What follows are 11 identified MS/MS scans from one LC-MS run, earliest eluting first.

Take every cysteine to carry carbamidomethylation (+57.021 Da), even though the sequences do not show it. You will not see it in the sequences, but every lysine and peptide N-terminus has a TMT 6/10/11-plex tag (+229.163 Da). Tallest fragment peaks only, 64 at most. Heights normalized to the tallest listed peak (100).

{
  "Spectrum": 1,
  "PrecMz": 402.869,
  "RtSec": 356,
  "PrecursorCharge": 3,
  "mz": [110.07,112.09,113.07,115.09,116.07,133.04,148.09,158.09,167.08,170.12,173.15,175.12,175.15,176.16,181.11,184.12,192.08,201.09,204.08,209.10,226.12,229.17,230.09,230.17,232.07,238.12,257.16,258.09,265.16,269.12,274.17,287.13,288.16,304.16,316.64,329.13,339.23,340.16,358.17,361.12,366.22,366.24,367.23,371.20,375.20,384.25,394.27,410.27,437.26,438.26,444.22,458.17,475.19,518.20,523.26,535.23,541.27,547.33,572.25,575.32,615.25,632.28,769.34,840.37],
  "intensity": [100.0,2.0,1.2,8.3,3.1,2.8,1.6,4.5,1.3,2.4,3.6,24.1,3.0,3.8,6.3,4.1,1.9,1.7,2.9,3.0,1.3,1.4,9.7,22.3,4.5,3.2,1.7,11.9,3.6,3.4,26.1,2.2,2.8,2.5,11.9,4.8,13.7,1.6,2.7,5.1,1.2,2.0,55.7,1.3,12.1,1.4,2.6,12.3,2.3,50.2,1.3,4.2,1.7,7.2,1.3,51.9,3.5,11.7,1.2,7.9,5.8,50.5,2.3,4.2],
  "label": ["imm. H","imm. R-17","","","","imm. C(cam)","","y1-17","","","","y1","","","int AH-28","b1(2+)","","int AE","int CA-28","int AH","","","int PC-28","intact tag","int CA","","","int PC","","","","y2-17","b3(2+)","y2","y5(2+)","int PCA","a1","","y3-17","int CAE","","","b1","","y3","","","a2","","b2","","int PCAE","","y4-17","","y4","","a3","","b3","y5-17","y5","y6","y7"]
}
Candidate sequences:
1) HAHPCAER (confidence 99%)
Chemical formula: C47[13C]4H80N17[15N]O14S
Intensity explained: 85%
Cleavages seen: 7 of 7

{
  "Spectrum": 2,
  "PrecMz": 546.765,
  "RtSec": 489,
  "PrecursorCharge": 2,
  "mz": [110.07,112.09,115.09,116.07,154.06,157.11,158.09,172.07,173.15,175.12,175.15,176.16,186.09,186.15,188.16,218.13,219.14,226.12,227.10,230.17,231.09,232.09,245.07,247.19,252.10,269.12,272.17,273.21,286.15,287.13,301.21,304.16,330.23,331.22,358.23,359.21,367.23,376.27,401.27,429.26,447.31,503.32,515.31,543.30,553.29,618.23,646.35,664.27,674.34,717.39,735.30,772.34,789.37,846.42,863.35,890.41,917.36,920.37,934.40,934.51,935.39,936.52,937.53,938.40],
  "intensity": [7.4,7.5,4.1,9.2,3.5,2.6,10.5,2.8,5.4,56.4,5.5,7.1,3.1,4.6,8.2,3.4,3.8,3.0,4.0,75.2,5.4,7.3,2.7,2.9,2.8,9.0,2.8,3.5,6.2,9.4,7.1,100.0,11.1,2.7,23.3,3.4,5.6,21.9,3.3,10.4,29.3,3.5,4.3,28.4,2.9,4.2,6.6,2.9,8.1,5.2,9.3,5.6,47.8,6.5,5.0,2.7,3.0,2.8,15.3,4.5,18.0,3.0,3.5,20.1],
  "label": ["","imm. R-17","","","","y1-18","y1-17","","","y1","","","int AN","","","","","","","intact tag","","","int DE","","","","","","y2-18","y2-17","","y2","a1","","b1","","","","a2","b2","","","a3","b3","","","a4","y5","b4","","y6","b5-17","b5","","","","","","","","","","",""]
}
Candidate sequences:
1) QANMDER (confidence 99%)
Chemical formula: C40[13C]4H74N13[15N]O16S
Intensity explained: 61%
Cleavages seen: 6 of 6

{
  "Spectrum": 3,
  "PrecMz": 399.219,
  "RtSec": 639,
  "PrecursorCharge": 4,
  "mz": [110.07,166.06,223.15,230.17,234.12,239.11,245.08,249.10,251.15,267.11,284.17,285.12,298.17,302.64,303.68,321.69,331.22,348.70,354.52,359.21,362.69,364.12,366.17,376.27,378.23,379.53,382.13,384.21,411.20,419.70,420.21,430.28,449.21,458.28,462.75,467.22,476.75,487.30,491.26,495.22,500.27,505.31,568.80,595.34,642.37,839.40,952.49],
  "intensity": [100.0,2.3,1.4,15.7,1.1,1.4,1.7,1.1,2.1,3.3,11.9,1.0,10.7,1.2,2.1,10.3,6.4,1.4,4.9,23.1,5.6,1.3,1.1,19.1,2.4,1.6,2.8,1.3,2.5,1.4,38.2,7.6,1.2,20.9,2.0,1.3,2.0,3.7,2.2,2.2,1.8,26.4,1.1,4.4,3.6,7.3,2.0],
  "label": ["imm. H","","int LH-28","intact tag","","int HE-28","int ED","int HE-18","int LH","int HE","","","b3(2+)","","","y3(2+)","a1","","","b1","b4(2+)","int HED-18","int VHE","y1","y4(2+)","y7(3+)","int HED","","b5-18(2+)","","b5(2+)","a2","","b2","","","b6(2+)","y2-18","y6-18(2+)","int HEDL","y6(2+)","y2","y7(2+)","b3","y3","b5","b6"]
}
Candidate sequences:
1) EVHEDLHEK (confidence 99%)
Chemical formula: C64[13C]8H114N16[15N]2O22
Intensity explained: 91%
Cleavages seen: 8 of 8

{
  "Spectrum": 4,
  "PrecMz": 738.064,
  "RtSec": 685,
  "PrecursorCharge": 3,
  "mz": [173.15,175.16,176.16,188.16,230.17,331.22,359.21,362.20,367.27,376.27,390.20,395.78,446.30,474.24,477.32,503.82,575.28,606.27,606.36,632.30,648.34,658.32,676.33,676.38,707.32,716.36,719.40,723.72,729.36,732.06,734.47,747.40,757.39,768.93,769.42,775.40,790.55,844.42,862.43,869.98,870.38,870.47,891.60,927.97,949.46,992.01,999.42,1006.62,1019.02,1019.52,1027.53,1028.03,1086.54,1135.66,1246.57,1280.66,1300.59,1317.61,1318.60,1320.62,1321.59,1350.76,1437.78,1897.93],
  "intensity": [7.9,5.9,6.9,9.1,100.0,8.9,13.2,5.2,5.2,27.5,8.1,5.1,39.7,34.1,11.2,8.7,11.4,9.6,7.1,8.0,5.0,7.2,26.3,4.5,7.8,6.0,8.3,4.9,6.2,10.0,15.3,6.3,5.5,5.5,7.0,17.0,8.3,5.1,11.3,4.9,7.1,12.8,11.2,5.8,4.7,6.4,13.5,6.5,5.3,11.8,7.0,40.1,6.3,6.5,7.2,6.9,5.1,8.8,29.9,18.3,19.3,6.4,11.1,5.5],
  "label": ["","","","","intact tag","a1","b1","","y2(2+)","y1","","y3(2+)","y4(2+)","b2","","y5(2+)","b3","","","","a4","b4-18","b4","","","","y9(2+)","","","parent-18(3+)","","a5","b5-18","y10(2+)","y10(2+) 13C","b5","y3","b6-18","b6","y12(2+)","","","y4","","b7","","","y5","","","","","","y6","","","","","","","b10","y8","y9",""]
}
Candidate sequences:
1) EDTTVSSQEDTGKK (confidence 99%)
Chemical formula: C84[13C]12H161N20[15N]3O35
Intensity explained: 58%
Cleavages seen: 13 of 13

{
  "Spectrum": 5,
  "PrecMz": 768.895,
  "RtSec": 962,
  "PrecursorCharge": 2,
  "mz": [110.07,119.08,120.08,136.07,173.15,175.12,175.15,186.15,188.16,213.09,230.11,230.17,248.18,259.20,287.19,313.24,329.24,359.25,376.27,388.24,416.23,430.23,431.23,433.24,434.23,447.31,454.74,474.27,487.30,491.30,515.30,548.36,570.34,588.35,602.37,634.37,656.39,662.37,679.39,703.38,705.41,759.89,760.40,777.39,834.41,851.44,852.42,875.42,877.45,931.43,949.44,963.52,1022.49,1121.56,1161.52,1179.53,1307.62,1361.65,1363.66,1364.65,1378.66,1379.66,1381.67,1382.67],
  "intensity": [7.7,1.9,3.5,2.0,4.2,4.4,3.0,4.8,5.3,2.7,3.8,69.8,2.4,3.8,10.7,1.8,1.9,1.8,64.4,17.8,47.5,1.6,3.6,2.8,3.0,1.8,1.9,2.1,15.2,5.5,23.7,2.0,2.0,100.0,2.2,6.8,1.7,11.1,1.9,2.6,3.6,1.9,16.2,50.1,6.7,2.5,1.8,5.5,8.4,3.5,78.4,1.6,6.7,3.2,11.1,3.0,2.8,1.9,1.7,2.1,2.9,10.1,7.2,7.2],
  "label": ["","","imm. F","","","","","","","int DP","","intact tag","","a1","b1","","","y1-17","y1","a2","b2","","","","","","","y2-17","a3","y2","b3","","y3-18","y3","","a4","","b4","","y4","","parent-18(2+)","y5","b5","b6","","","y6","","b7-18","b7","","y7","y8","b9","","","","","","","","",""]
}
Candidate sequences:
1) GEVFDGDPDK (confidence 99%)
Chemical formula: C62[13C]8H107N13[15N]2O23
Intensity explained: 82%
Cleavages seen: 9 of 9

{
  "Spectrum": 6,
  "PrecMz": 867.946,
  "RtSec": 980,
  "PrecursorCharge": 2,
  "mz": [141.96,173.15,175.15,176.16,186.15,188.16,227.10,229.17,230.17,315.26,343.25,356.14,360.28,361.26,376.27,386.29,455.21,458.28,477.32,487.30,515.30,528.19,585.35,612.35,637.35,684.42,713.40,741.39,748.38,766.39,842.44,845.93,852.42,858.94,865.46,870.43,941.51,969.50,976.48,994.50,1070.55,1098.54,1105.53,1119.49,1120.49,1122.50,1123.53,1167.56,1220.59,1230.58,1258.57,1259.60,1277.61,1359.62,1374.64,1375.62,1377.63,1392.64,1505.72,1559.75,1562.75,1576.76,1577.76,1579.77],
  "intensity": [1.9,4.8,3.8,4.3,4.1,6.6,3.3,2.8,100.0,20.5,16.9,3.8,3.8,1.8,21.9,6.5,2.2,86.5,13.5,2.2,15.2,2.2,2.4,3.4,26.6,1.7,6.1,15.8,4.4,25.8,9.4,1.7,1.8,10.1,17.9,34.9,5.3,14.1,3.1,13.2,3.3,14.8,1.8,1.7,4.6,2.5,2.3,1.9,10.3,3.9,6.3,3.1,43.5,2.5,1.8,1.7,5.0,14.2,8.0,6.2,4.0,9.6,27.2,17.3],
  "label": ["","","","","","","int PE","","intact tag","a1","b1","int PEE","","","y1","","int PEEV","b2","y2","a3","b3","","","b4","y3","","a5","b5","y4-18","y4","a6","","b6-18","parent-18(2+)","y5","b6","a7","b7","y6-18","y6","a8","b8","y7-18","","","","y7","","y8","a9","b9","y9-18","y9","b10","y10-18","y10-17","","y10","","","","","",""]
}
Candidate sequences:
1) LDGPEEVECTK (confidence 99%)
Chemical formula: C68[13C]8H125N15[15N]2O26S
Intensity explained: 81%
Cleavages seen: 10 of 10

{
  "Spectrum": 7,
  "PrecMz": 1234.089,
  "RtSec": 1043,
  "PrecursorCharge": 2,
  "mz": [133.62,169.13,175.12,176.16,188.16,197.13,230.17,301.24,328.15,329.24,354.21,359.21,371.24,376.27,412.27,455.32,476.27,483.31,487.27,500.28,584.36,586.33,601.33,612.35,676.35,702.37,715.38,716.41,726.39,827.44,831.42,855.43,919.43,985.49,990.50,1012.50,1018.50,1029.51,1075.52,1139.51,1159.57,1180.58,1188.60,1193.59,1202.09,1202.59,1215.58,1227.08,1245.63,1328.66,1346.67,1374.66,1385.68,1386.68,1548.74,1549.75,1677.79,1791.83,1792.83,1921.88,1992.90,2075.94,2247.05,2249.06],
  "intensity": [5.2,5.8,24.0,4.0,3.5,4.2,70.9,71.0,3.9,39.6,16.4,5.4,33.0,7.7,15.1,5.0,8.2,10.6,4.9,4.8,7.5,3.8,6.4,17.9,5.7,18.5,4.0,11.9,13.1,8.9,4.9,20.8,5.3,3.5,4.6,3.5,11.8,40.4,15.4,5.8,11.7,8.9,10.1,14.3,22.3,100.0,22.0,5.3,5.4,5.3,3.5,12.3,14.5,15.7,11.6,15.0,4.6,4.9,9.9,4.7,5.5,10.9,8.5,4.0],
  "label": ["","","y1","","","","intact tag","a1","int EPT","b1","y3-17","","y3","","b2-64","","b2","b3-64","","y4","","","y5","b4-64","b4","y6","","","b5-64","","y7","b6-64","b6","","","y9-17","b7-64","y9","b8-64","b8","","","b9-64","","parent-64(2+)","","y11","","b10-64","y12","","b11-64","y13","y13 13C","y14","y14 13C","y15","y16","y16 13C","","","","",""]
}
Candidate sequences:
1) VM[Oxidation]AENEYGIGEPTETTEPVR (confidence 99%)
Chemical formula: C102[13C]4H168N25[15N]O39S
Intensity explained: 70%
Cleavages seen: 15 of 19

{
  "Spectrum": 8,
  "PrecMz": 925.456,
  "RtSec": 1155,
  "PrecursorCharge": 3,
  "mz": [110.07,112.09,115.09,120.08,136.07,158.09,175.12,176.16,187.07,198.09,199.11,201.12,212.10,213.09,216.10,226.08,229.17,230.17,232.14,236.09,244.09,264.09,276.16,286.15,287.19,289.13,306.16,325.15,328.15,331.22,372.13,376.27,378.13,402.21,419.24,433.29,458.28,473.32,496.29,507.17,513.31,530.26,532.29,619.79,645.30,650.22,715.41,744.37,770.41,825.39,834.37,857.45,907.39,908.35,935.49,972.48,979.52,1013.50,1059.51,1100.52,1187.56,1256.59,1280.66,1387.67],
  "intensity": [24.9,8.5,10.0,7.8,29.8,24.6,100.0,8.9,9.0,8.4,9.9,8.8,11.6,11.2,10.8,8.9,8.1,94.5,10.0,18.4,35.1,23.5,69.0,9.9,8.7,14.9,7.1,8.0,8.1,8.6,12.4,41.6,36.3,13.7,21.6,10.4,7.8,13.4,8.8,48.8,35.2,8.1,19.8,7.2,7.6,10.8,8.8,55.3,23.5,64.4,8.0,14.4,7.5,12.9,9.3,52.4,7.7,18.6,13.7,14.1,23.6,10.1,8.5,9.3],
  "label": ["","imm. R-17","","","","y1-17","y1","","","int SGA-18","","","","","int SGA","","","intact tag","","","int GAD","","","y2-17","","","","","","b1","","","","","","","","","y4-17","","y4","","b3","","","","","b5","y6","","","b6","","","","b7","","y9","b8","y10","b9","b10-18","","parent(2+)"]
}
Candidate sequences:
1) TNSPDLDSQSLSLSSGADQEPLQR (confidence 99%)
Chemical formula: C111[13C]4H189N32[15N]O46
Intensity explained: 47%
Cleavages seen: 12 of 23

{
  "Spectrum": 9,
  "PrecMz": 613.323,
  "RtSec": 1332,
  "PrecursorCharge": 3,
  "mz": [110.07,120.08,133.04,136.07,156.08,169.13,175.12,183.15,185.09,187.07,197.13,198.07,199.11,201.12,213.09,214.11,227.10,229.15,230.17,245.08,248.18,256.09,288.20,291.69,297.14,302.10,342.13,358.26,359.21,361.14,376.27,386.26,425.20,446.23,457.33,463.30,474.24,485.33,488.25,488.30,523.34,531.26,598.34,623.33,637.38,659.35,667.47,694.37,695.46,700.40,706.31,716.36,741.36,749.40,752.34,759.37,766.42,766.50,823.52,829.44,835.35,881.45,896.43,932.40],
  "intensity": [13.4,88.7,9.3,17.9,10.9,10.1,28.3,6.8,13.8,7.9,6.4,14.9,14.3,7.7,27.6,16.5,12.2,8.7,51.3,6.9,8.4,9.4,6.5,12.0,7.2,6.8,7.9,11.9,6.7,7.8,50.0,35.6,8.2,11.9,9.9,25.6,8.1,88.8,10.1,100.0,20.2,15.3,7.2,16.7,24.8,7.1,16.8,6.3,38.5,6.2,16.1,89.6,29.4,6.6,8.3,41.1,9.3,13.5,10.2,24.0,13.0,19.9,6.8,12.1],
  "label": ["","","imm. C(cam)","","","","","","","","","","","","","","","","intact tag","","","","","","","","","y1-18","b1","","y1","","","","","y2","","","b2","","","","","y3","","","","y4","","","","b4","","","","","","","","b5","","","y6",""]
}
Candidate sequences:
1) EEIDILSDACSK (confidence 99%)
Chemical formula: C72[13C]8H134N16[15N]2O28S
Intensity explained: 24%
Cleavages seen: 9 of 11

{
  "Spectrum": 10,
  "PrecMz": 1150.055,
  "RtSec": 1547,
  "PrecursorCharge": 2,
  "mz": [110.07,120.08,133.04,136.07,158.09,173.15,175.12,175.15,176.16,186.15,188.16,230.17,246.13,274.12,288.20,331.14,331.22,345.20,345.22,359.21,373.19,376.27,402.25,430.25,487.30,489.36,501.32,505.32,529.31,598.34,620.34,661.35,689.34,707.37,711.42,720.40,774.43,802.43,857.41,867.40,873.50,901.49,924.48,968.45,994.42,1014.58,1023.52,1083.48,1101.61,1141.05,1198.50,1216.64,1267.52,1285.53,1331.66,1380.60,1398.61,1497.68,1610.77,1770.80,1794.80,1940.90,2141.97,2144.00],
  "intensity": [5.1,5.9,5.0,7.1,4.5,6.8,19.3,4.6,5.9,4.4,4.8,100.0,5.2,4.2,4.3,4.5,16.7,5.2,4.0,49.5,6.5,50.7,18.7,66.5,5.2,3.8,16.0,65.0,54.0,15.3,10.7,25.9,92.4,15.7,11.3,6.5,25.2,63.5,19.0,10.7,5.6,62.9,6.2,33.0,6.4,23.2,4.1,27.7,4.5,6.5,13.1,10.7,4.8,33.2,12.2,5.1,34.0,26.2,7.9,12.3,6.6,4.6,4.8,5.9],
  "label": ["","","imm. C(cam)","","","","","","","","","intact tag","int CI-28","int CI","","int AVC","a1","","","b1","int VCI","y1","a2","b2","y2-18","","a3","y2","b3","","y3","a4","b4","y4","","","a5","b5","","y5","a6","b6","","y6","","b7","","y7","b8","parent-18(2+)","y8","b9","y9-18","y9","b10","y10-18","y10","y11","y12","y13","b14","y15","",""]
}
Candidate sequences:
1) EAVCIVLSDDTCSDEK (confidence 99%)
Chemical formula: C89[13C]8H161N21[15N]2O36S2
Intensity explained: 86%
Cleavages seen: 15 of 15

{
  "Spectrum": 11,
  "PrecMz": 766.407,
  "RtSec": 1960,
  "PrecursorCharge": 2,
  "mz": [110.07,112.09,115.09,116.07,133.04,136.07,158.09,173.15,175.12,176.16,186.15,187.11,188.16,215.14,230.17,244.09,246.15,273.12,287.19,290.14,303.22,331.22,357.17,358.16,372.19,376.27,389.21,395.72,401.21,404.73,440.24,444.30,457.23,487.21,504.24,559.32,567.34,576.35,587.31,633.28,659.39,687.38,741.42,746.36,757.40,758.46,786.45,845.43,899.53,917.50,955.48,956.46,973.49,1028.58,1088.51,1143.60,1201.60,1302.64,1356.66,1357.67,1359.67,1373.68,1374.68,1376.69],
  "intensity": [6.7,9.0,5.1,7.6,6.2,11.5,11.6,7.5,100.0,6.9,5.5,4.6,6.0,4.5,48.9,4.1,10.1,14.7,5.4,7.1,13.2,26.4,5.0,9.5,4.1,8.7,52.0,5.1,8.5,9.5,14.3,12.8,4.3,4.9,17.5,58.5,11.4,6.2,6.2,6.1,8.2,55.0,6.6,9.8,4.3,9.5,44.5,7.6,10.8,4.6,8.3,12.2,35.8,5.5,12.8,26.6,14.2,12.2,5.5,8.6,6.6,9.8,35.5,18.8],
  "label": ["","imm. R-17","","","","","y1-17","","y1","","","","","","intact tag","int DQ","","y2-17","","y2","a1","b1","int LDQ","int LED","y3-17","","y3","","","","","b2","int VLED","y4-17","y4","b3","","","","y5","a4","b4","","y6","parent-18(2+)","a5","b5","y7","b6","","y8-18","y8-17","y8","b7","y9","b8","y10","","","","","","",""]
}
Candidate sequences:
1) TLDQVLEDVDR (confidence 99%)
Chemical formula: C62[13C]4H111N16[15N]O24
Intensity explained: 72%
Cleavages seen: 10 of 10

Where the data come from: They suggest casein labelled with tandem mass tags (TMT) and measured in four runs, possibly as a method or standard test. Proteolysis: trypsin. The method of fragmentation was HCD.